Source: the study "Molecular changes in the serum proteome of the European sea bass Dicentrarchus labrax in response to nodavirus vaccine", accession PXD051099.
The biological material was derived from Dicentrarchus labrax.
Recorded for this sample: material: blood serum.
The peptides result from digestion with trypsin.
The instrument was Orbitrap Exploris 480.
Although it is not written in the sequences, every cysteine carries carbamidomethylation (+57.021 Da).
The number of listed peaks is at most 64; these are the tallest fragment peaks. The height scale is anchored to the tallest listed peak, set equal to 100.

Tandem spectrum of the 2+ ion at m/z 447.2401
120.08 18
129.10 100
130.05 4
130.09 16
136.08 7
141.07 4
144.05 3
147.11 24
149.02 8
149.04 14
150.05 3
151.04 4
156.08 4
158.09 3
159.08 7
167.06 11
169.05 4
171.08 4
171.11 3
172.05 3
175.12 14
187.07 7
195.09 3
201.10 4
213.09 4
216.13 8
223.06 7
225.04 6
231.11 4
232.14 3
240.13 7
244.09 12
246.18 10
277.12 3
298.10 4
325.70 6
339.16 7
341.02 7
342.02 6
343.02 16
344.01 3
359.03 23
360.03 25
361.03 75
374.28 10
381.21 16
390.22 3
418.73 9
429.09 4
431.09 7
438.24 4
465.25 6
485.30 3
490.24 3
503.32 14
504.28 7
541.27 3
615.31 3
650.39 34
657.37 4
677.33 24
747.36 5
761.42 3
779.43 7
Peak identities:
m/z 147.11: y1
m/z 246.18: y2
m/z 374.28: y3
m/z 503.32: y4
m/z 650.39: y5
m/z 325.70: y5^2+
m/z 779.43: y6
m/z 390.22: y6^2+
m/z 418.73: y7^2+
m/z 244.09: b3
m/z 747.36: b7
m/z 129.10: y1-H2O
m/z 130.09: y1-NH3
m/z 485.30: y4-H2O
m/z 761.42: y6-H2O
m/z 381.21: y6-H2O^2+
m/z 438.24: precursor-H2O^2+
m/z 504.28: int FEKV
m/z 120.08: immonium F
Ranked matches:
  GGEFEKVK, almost certain, 99%
Mods: none
Molecular formula: C40H64N10O13
Theoretical neutral mass: 892.4654 Da
Error: +0.2 ppm
Intensity explained: 44%
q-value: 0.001
Protein: MACPF domain-containing protein (A0A8C4EN75)
Residues: 361-368
Organism: Dicentrarchus labrax
Neutral mass: 892.466 Da